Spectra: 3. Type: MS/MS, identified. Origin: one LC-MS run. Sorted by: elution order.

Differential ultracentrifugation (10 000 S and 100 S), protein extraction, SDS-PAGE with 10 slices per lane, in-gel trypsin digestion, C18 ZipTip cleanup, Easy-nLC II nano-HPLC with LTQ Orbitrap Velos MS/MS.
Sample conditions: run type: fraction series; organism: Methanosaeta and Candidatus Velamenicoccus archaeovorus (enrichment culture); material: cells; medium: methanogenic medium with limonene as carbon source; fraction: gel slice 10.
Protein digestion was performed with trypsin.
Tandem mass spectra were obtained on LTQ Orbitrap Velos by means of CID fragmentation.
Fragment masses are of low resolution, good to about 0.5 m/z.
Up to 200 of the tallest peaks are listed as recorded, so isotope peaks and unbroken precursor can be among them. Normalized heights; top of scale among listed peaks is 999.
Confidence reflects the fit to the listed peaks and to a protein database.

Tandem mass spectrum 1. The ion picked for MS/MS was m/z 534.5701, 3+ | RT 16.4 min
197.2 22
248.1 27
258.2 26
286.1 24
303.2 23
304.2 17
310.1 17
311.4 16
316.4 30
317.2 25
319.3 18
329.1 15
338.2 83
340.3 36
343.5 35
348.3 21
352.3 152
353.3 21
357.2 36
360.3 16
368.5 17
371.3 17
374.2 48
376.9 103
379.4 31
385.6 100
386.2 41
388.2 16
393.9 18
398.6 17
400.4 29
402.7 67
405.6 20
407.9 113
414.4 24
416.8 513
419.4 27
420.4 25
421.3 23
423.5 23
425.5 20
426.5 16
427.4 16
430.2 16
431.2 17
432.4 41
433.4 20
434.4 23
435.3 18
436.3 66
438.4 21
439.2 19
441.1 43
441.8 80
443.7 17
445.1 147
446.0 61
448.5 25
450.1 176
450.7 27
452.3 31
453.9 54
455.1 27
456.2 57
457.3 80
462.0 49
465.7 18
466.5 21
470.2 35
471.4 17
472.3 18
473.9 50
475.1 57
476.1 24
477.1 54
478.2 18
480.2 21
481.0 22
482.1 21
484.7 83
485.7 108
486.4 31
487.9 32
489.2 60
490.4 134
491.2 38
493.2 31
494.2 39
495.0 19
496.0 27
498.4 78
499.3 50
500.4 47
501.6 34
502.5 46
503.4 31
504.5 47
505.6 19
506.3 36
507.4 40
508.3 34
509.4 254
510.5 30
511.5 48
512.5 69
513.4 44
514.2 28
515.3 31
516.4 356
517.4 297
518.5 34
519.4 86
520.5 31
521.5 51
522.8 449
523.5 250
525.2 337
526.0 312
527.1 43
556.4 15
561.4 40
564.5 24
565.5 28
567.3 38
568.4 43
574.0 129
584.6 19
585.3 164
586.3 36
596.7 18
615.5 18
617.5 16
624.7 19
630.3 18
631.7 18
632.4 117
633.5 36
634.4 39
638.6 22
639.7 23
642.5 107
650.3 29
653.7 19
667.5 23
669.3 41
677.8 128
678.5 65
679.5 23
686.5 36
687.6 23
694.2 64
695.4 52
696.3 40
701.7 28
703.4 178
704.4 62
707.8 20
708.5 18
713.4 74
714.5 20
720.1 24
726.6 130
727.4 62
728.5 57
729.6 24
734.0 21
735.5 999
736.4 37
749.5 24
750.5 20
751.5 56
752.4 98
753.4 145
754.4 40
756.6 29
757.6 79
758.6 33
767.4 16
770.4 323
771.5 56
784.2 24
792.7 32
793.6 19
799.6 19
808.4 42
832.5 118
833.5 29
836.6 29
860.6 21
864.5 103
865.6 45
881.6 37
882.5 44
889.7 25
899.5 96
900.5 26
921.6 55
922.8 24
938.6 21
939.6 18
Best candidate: QRFEAAEGQEHAN[Deamidated]N (95%)
PTMs: deamidation on N13
Formula: C65H96N22O26
Bond coverage: 9 of 13
Interpreted peaks: 352.3 = b6²⁺, 376.9 = y7-H2O²⁺, 407.9 = b7-H2O²⁺, 416.8 = b7²⁺, 456.2 = y4, 485.7 = y9²⁺, 509.4 = b9²⁺, 561.4 = b4, 574.0 = b10²⁺, 585.3 = y5, 586.3 = y5 13C, 632.4 = b5, 633.5 = b5 13C, 642.5 = b11²⁺, 677.8 = b12²⁺, 703.4 = b6, 704.4 = b6 13C, 726.6 = b13-H2O²⁺, 735.5 = b13²⁺, 770.4 = y7, 771.5 = y7 13C, 832.5 = b7, 833.5 = b7 13C, 899.5 = y8, 900.5 = y8 13C

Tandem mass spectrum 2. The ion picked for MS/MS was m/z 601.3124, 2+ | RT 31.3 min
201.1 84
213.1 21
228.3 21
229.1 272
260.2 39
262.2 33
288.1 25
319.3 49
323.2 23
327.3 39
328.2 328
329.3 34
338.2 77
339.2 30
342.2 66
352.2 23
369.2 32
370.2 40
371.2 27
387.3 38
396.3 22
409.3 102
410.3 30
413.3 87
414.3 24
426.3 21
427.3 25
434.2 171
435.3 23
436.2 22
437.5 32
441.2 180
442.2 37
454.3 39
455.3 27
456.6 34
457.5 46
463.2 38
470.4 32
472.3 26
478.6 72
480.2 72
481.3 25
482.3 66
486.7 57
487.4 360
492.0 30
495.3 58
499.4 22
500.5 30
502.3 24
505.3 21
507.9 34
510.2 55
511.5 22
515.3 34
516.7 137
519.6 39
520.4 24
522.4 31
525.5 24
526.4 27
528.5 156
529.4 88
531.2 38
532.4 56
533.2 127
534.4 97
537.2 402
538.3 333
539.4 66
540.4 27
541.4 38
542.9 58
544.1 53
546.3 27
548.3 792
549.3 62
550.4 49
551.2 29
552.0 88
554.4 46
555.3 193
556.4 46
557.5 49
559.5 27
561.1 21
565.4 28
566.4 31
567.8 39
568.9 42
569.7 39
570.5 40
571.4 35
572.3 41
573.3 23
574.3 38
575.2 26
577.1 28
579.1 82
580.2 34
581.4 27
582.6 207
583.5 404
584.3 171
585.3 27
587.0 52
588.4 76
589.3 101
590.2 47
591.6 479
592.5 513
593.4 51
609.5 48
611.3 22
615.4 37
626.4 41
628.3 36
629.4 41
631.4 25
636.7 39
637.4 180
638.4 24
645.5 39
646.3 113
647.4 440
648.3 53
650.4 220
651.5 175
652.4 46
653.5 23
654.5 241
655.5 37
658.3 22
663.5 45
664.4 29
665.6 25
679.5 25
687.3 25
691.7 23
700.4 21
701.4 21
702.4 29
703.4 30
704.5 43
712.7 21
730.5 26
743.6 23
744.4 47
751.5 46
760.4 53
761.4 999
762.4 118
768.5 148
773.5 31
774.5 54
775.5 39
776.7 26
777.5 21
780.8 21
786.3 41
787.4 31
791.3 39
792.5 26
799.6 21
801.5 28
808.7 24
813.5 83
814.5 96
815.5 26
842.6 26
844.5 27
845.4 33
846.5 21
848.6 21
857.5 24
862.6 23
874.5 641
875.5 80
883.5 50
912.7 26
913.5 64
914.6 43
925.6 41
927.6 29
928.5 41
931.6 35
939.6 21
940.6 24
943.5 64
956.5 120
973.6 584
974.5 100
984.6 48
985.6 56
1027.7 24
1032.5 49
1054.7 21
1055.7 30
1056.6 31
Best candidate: VEVLNVNN[Deamidated]GSR (99%)
PTMs: deamidation on N8
Formula: C49H84N16O19
Bond coverage: 9 of 10
Interpreted peaks: 201.1 = a2, 229.1 = b2, 262.2 = y2, 319.3 = y3, 328.2 = b3, 413.3 = a4, 434.2 = y4, 435.3 = y4 13C, 441.2 = b4, 442.2 = b4 13C, 487.4 = y9²⁺, 537.2 = b5-H2O, 548.3 = y5, 549.3 = y5 13C, 552.0 = y10²⁺, 555.3 = b5, 556.4 = b5 13C, 592.5 = precursor-H2O²⁺, 637.4 = b6-NH3, 638.4 = b6-NH3 13C, 647.4 = y6, 648.3 = y6 13C, 654.5 = b6, 655.5 = b6 13C, 761.4 = y7, 762.4 = y7 13C, 768.5 = b7, 874.5 = y8, 875.5 = y8 13C, 883.5 = b8, 956.5 = y9-NH3, 973.6 = y9, 974.5 = y9 13C

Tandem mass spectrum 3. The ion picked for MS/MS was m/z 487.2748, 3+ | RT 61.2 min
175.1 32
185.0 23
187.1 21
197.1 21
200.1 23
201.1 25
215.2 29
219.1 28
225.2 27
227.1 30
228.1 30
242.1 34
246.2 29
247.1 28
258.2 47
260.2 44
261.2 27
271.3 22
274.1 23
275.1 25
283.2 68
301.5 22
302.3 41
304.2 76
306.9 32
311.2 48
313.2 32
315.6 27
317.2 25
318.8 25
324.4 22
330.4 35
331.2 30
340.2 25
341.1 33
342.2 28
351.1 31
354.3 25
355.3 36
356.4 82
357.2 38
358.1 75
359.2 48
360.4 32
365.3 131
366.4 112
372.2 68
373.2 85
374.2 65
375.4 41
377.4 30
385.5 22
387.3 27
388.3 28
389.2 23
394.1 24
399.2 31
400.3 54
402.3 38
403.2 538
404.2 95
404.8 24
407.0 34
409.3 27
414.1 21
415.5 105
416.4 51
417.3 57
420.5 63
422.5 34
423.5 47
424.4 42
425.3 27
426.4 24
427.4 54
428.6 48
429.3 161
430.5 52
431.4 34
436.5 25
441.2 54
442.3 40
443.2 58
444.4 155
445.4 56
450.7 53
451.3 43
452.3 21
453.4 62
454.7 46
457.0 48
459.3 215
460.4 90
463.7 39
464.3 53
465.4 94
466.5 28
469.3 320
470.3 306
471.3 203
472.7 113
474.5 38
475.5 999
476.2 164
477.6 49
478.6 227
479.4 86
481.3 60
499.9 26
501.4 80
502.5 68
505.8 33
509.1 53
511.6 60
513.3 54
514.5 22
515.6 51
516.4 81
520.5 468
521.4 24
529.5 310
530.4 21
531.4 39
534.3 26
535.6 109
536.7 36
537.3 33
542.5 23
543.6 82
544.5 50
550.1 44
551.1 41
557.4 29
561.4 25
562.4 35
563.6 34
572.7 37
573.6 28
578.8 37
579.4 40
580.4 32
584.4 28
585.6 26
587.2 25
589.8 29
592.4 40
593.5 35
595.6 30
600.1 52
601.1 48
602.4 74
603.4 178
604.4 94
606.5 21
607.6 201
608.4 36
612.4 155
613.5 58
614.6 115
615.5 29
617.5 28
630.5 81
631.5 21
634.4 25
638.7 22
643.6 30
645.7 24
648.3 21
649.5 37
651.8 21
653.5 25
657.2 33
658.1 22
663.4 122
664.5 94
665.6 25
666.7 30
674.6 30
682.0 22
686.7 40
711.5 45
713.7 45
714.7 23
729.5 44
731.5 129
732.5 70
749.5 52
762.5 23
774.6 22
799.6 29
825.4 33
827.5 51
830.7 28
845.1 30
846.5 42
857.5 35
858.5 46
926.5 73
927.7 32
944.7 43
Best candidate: TGTIGTVVQSLVER (99%)
PTMs: none
Formula: C62H110N18O22
Bond coverage: 8 of 13
Interpreted peaks: 304.2 = y2, 356.4 = b8-H2O²⁺, 365.3 = b8²⁺, 373.2 = b4, 403.2 = y3, 404.2 = y3 13C, 429.3 = b9²⁺, 465.4 = y8²⁺, 472.7 = b10²⁺, 516.4 = y4, 520.5 = b11-H2O²⁺, 529.5 = b11²⁺, 535.6 = y10-H2O²⁺, 603.4 = y5, 604.4 = y5 13C, 612.4 = b7-H2O, 613.5 = b7-H2O 13C, 630.5 = b7, 631.5 = b7 13C, 731.5 = y6, 732.5 = y6 13C, 857.5 = b9